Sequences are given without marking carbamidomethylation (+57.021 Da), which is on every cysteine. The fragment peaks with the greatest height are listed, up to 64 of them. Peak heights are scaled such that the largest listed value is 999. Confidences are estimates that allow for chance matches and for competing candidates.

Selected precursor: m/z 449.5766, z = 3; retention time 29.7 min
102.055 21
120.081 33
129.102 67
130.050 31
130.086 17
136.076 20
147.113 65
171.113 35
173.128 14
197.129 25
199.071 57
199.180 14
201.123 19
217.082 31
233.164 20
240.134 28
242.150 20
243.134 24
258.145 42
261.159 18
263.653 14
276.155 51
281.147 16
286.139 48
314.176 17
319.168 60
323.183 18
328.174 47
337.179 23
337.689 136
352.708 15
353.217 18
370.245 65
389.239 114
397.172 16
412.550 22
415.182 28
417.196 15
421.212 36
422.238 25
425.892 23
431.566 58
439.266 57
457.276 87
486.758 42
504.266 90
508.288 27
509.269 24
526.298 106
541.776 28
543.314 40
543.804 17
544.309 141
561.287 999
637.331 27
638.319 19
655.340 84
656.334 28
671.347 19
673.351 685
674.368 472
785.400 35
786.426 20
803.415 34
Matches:
- KQLSSELGDLEK | 99%
Modified residues: none | Chemical formula: C57H99N15O22 | Theoretical neutral mass: 1345.7089 Da | Precursor error: -0.7 ppm | Share of listed intensity explained: 84% | Observed mass: 1345.708 Da | Order taken from the database: K1-L3
Peak assignments: 102.055 imm(E) | 120.081 b2-H2O++ | 129.102 y1-H2O+ | 130.086 y1-NH3+ | 147.113 y1+ | 171.113 LG internal | 173.128 LS-CO internal | 199.071 SE-H2O internal | 201.123 LS internal | 217.082 SE internal | 240.134 b2-NH3+ | 242.150 QL internal | 243.134 EL internal | 258.145 y2-H2O+ | 263.653 b5-H2O++ | 276.155 y2+ | 281.147 y5++ | 286.139 LGD internal | 328.174 b6-H2O++ | 337.179 b6++ | 337.689 y6++ | 353.217 b3-NH3+ | 370.245 b3+ | 389.239 y3+ | 415.182 ELGD internal | 417.196 LSSE internal | 439.266 b4-H2O+ | 457.276 b4+ | 504.266 y4+ | 526.298 b5-H2O+ | 544.309 b5+ | 561.287 y5+ | 655.340 b6-H2O+ | 673.351 b6+ | 674.368 y6+ | 785.400 y7-H2O+ | 803.415 y7+

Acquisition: Conditions of this sample: run type: standard. Frag. method: HCD. Sample: chemically synthesised peptides.